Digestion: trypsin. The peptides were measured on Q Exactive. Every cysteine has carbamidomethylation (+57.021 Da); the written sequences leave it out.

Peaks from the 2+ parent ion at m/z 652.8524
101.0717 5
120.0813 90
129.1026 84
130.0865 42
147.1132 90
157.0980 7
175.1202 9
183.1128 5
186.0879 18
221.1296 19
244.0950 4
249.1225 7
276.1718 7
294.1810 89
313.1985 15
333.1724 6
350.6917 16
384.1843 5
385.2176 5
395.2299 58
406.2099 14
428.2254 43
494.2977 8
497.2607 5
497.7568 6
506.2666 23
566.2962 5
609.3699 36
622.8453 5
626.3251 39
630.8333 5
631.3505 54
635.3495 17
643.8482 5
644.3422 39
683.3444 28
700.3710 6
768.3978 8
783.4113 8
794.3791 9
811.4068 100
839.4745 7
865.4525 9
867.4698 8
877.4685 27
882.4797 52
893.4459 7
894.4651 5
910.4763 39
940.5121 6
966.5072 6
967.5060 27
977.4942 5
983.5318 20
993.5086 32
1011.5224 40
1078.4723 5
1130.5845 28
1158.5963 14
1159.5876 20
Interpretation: [+43.0058]-LRDPTGQVTFK
Confidence in the match: fairly high, 85%
Runners-up: anything else, very low, 15%
Mods: carbamylation on the N-terminus
Molecular formula: C57H93N17O18
Monoisotopic mass: 1303.6884 Da
Share of listed intensity explained: 81%
Precursor neutral mass: 1303.690 Da
Fragment ions: 811.4068: b7, 147.1132: y1, 120.0813: Imm-F, 294.1810: y2, 129.1026: a1, 395.2299: y3, 882.4797: a8, 428.2254: b3, 130.0865: y1-NH3, 1011.5224: b9, 910.4763: b8, 626.3251: b5, 644.3422: precursor-NH3++, 993.5086: b9-H2O, 1130.5845: y10-H2O, 683.3444: b6, 877.4685: y8, 506.2666: b9++, 983.5318: a9, 221.1296: int TF-CO, 186.0879: int GQ, 313.1985: b2, 1158.5963: b10, 406.2099: b7++, 794.3791: b7-NH3, 783.4113: a7, 494.2977: y4, 276.1718: y2-H2O, 157.0980: b1, 249.1225: int TF, 893.4459: b8-NH3, 497.7568: b9-NH3++, 333.1724: b6-H2O++, 497.2607: b9-H2O++, 643.8482: precursor-H2O++, 566.2962: y10-NH3++, 101.0717: Imm-Q